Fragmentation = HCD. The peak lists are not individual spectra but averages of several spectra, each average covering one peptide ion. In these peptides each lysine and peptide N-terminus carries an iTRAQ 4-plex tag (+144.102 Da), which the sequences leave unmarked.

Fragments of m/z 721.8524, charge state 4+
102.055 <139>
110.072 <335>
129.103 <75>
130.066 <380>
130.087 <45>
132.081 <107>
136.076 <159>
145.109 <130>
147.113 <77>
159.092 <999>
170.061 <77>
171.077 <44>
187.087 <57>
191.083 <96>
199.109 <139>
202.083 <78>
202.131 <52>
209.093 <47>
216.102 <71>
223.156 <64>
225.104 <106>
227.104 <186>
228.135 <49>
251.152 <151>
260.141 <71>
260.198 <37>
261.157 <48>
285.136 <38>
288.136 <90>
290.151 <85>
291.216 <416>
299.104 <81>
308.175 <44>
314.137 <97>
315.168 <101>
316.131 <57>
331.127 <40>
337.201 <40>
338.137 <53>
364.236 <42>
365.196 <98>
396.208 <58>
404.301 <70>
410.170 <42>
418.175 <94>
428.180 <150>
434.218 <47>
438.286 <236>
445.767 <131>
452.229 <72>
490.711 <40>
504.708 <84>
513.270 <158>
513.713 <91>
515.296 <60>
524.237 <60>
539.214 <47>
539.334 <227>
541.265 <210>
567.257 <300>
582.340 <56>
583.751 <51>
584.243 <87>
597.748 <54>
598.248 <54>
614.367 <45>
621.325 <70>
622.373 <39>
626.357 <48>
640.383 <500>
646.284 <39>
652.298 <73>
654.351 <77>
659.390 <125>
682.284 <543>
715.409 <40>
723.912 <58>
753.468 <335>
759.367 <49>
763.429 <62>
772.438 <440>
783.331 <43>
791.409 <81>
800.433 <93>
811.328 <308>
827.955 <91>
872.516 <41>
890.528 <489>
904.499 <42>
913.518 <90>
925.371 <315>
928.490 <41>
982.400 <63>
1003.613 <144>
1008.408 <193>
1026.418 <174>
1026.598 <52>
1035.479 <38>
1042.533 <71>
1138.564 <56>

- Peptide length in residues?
  Length: 22 residues.

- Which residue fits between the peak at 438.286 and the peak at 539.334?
  It works out to 101.048, which fits threonine (T) (residue mass 101.048).

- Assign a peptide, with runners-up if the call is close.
  GYSDDENTWEPESNLIHLTTFK
Reliability: very high, 99%

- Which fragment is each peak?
  291.216 is y1, 438.286 is y2, 539.334 is y3, 640.383 is y4, 753.468 is y5, 890.528 is y6, 445.767 is y6++, 1003.613 is y7, 659.390 is y10++, 723.912 is y11++, 772.438 is y12++, 515.296 is y12+++, 202.131 is b1, 365.196 is b2, 452.229 is b3, 567.257 is b4, 682.284 is b5, 811.328 is b6, 925.371 is b7, 1026.418 is b8, 622.373 is y4-H2O, 872.516 is y6-H2O, 763.429 is y12-H2O++, 827.955 is y13-H2O++, 434.218 is b3-H2O, 1008.408 is b8-H2O, 337.201 is a2, 783.331 is a6, 199.109 is internal-EP-CO, 202.083 is internal-SN, 209.093 is internal-EP-H2O, 216.102 is internal-NT, 223.156 is internal-IH-CO, 227.104 is internal-EP, 228.135 is internal-NL, 251.152 is internal-IH, 260.141 is internal-TW-CO, 288.136 is internal-TW, 314.137 is internal-PES, 315.168 is internal-SNL, 316.131 is internal-WE, 331.127 is internal-ESN, 364.236 is internal-LIH, 428.180 is internal-PESN, 541.265 is internal-PESNL, 654.351 is internal-PESNLI, 102.055 is imm E, 110.072 is imm H, 136.076 is imm Y, 159.092 is imm W, 145.109 is whole tag

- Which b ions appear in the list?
  b1, b2, b3, b4, b5, b6, b7 and b8.

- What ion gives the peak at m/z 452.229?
  Peak m/z 452.229 -> b3: the first 3 residues (GYS), charge 1+.

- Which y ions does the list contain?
  y1, y2, y3, y4, y5, y6, y7, y10, y11 and y12.